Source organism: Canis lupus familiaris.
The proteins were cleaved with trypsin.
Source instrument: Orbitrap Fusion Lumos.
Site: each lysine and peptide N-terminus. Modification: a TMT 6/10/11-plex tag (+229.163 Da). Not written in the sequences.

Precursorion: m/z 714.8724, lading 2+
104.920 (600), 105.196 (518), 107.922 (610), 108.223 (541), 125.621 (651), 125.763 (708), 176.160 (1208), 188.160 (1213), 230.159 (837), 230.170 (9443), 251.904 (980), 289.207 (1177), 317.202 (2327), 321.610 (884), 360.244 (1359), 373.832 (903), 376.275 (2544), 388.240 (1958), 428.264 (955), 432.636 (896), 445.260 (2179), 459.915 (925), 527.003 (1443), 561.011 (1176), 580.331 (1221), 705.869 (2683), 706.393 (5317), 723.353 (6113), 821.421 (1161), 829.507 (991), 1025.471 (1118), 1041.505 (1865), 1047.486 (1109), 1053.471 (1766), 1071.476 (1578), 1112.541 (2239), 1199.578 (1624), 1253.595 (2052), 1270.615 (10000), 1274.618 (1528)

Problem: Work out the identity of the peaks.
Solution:
intact tag	230.17
b5	723.35
y4	706.39
parent-H2O++	705.87
y1	376.28
b1	317.20
y8	1112.54
b3	445.26
b2	388.24
y7	1041.51
b8	1053.47
a2	360.24
a1	289.21
y5	821.42
a8	1025.47

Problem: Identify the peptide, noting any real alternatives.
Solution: SAGYDSNEK 99%

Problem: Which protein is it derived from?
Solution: Propionyl-CoA carboxylase alpha chain, mitochondrial (PCCA, A0A8C0MKC7), residues 53 to 61 (not unique: other genes encoding it, 2).

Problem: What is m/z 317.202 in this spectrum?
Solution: m/z 317.202: b1, the first residue (S), charge 1+.

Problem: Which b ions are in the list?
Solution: b1, b2, b3, b5 and b8.

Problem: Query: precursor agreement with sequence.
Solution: The calculated m/z is 714.8722, so the error is +0.3 ppm.